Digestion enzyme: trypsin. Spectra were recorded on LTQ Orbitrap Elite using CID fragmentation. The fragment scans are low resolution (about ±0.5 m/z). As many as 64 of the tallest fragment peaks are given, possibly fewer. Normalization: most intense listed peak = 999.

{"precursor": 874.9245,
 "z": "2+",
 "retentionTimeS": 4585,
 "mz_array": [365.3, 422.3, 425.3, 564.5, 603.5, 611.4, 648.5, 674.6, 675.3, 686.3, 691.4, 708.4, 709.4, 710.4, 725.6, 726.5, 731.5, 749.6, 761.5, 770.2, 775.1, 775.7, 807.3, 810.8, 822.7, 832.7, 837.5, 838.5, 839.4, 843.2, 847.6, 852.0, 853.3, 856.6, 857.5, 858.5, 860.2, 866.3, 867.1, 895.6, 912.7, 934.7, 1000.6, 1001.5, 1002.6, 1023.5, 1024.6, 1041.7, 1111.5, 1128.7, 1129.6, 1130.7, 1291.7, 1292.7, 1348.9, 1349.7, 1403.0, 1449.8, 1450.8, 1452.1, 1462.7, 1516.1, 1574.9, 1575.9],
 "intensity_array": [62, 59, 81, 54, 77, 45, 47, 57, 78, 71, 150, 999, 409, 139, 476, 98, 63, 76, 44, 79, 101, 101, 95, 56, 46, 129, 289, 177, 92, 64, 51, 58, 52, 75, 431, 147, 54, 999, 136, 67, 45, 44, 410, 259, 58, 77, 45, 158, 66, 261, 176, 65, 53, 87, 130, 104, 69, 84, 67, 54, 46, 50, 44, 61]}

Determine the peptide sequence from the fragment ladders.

Neutral mass 1747.834 Da (precursor m/z 874.9245, 2+).

We read the y series from the C-terminus, starting from water plus a proton (19.018):
y(n) 425.3: +406.3 = a gap (residues unknown)
y(n) 611.4: +186.1 = W
y(n) 708.4: +97.0 = P
y(n) 837.5: +129.1 = E
y(n) 1000.6: +163.1 = Y
y(n) 1128.7: +128.1 = K/Q
y(n) 1291.7: +163.0 = Y
y(n) 1348.9: +57.2 = G
y(n) 1449.8: +100.9 = T
Last y ion to MH+: 299.0 = possibly L/I + W (order not shown)

b ladder, read from the N-terminal end, beginning with a proton (1.007):
b(n) 749.6: +748.6 = a gap (residues unknown)
b(n) 912.7: +163.1 = Y
b(n) 1041.7: +129.0 = E
b(n) 1574.9: +533.2 = a gap (residues unknown)
MH+ minus water minus the last b ion: 155.9 = R

Across the two ladders, b 1574.9 to the complement of y 425.3: 250.4 = possibly H + L/I, or S + Y (order not shown)

From these steps alone: {299.0}TGY(K/Q)YEPW{250.4}R.

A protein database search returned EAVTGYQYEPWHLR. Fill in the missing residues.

EAV weighs 299.148, for the gap of 299.0.
HL weighs 250.143, for the gap of 250.4.
Peptide mass: 1747.832 Da (calculated).

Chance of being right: 0.99
Matched peaks: 708.4 is y5, 866.3 is prec-H2O^2+, 725.6 is y11^2+, 1000.6 is y7, 709.4 is y5 M+1, 837.5 is y6, 1128.7 is y8, 1001.5 is y7 M+1, 838.5 is y6 M+1, 1129.6 is y8 M+1, 1041.7 is b9, 691.4 is y5-NH3, 1348.9 is y10, 1349.7 is y10 M+1, 775.1 is y12^2+, 1449.8 is y11, 425.3 is y3, 603.5 is b6-H2O, 1023.5 is b9-H2O, 749.6 is b7, 895.6 is b8-NH3, 1450.8 is y11 M+1, 1111.5 is y8-NH3, 731.5 is b7-H2O, 1291.7 is y9, 611.4 is y4, 912.7 is b8, 1574.9 is b13